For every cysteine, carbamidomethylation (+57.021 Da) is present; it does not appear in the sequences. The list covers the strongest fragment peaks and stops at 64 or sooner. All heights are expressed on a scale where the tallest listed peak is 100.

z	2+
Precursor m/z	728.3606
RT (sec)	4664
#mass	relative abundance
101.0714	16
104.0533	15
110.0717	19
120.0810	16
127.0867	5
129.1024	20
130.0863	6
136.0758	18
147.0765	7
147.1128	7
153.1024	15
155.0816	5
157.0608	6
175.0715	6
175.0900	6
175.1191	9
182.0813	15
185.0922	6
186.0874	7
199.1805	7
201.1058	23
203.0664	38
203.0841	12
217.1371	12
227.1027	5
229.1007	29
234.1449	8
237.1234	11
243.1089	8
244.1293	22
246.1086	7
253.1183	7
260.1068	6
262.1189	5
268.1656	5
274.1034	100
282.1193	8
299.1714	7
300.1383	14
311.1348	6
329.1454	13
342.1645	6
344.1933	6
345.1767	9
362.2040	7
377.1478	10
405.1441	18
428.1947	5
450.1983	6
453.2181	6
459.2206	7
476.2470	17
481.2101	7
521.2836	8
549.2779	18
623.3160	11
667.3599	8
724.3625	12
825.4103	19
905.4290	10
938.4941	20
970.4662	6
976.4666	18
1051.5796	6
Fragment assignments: 147.1128 (y1 +K), 234.1449 (y2 +S), 362.2040 (y3 +Q), 476.2470 (y4 +N), 623.3160 (y5 +F), 724.3625 (y6 +T), 825.4103 (y7 +T), 938.4941 (y8 +L), 1051.5796 (y9 +I), 203.0664 (b2 +SD), 274.1034 (b3 +A), 405.1441 (b4 +M), 129.1024 (y1-H2O), 130.0863 (y1-NH3), 344.1933 (y3-H2O), 345.1767 (y3-NH3), 459.2206 (y4-NH3), 175.0715 (a2), 246.1086 (a3), 377.1478 (a4), 175.0900 (internal AM-CO), 203.0841 (internal AM), 243.1089 (internal NQ), 262.1189 (internal FN), 101.0714 (immonium Q), 104.0533 (immonium M), 120.0810 (immonium F)
Shortlist:
  SDAMILTTFNQSK	0.99
PTMs: none; Chemical formula: C62H102N16O22S; Monoisotopic mass: 1454.7075 Da; Precursor error: -0.6 ppm; Bond coverage: 11 of 12; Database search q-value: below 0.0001

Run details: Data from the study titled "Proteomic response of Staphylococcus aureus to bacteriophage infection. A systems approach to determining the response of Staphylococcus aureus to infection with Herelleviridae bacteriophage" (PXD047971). Organism(s): Staphylococcus aureus. The sample: strain: SA191REV (sequence type 239); material: cells; medium: LB. The enzyme used for digestion was trypsin. Acquisition was done on Q Exactive HF.